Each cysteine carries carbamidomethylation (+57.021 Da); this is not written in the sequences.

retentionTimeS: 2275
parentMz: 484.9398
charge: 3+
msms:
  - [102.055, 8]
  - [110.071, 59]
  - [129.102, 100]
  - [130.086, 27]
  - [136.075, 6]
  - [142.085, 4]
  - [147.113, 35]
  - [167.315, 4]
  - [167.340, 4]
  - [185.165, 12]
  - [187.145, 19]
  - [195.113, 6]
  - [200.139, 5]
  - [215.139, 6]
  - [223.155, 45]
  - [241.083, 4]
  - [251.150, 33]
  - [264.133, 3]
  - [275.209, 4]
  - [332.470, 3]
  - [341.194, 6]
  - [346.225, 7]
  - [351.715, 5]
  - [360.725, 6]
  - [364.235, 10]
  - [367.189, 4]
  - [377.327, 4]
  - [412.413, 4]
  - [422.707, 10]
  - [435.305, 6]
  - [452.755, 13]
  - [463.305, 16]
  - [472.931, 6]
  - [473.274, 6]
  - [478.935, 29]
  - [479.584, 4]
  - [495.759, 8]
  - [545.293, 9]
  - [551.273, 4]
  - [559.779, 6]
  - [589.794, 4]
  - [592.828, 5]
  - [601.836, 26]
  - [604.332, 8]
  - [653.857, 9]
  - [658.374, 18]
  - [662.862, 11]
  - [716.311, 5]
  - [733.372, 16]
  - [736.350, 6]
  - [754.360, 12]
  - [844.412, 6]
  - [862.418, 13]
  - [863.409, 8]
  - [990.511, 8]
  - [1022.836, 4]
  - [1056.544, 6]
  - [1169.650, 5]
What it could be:
1. HILVKEEEEAKK 99%
Calculated mass: 1451.7984 Da
Neutral mass: 1451.798 Da
Peak labels:
- 147.113: y1
- 275.209: y2
- 604.332: y5
- 733.372: y6
- 367.189: y6^2+
- 862.418: y7
- 990.511: y8
- 495.759: y8^2+
- 545.293: y9^2+
- 601.836: y10^2+
- 658.374: y11^2+
- 251.150: b2
- 364.235: b3
- 463.305: b4
- 360.725: b6^2+
- 653.857: b11^2+
- 129.102: y1-18
- 130.086: y1-17
- 844.412: y7-18
- 422.707: y7-18^2+
- 592.828: y10-18^2+
- 346.225: b3-18
- 351.715: b6-18^2+
- 223.155: a2
- 435.305: a4
- 478.935: parent-18^3+
- 200.139: internal AK
- 102.055: E immonium
- 110.071: H immonium

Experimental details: Proteolytic enzyme: trypsin. Tandem mass spectra were obtained on Q Exactive HF by means of HCD fragmentation.